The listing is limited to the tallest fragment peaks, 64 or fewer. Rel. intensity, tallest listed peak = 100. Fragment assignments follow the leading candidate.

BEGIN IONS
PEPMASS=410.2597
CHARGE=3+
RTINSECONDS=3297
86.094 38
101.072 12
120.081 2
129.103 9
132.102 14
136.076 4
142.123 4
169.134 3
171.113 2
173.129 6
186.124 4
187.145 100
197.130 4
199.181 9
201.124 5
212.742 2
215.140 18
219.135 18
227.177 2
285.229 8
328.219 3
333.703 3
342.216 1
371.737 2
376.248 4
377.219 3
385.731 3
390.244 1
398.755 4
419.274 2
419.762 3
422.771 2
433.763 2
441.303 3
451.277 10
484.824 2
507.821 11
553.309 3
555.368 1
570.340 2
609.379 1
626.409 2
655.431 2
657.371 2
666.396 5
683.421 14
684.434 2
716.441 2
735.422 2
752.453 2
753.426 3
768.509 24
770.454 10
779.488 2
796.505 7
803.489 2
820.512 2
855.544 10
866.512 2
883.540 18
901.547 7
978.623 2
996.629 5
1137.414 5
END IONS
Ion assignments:
| m/z | ion |
|---|---|
| 132.102 | y1 |
| 219.135 | y2 |
| 716.441 | y6 |
| 422.771 | y7++ |
| 901.547 | y8 |
| 451.277 | y8++ |
| 507.821 | y9++ |
| 215.140 | b2 |
| 328.219 | b3 |
| 201.124 | y2-H2O |
| 883.540 | y8-H2O |
| 996.629 | y9-H2O |
| 197.130 | b2-H2O |
| 752.453 | b7-NH3 |
| 376.248 | b7-H2O++ |
| 187.145 | a2 |
| 171.113 | IG internal |
| 186.124 | GK internal |
| 199.181 | LI-CO internal |
| 227.177 | LI internal |
| 86.094 | immonium L/I |
| 101.072 | immonium Q |
Best candidate: TLIGKKQQISL
Reliability: 99%
Mods: none | Precursor mass error: +1.8 ppm | Intensity explained: 63% | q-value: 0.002 | From protein: T-complex protein 1 subunit epsilon (CCT5, P48643) | Species: Homo sapiens | Neutral mass: 1227.757 Da | Residues whose order the peaks leave open: T1-L2, K6-I9

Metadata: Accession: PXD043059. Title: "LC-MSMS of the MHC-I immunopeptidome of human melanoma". Origin (species): Homo sapiens. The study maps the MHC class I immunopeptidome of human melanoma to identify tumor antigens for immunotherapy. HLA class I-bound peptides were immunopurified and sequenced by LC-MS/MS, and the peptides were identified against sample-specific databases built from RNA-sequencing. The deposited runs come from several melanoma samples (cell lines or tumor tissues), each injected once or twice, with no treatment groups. Sample details: extract: MHC class I immunoprecipitated peptides. These are peptides measured without any protease digest. Mass spectrometer used: orbitrap.